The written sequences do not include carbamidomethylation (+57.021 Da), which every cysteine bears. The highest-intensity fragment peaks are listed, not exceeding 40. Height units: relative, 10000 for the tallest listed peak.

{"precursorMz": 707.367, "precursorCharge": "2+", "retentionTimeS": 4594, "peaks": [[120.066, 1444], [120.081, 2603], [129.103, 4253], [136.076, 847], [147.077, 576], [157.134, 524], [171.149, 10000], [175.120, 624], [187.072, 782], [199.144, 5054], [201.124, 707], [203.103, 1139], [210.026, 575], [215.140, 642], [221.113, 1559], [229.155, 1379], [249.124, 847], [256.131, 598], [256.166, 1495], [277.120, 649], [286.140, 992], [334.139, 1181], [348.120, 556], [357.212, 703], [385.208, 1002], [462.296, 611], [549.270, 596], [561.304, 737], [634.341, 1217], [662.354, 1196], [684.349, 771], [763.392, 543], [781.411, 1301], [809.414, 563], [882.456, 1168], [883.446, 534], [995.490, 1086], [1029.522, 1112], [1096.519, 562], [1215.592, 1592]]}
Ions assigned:
* 120.066 = y_1 +T
* 221.113 = y_2 +T
* 462.296 = y_4 +KL
* 634.341 = y_6 +GD
* 781.411 = y_7 +F
* 882.456 = y_8 +T
* 1029.522 = y_9 +F
* 1215.592 = y_11 +GE
* 199.144 = b_2 +VV
* 256.166 = b_3 +G
* 385.208 = b_4 +E
* 203.103 = y_2-H2O
* 763.392 = y_7-H2O
* 171.149 = a_2
* 357.212 = a_4
* 187.072 = internal GE
* 215.140 = internal LT
* 249.124 = internal FT
* 277.120 = internal EF
* 286.140 = internal VGE
* 334.139 = internal GEF
* 120.081 = Imm-F
Candidates, best first:
1. VVGEFTFGDKLTT, probability 99%
Intensity explained: 69% | Cleavages seen: 9 of 12 | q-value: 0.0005 | Order not shown by the fragments: G8-D9, K10-L11

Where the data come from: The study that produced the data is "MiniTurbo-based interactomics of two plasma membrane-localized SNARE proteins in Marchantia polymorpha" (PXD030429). The sample analysed here came from Marchantia polymorpha. The study sets up miniTurbo-based proximity biotin labelling in the liverwort Marchantia polymorpha, using the plasma membrane SNARE proteins MpSYP12A and MpSYP13B as baits. Streptavidin pulldowns are compared with a Myc co-immunoprecipitation approach to identify candidate interactors of each SNARE. Cleavage enzyme: trypsin. The instrument in this experiment was Q Exactive; ions were fragmented by HCD.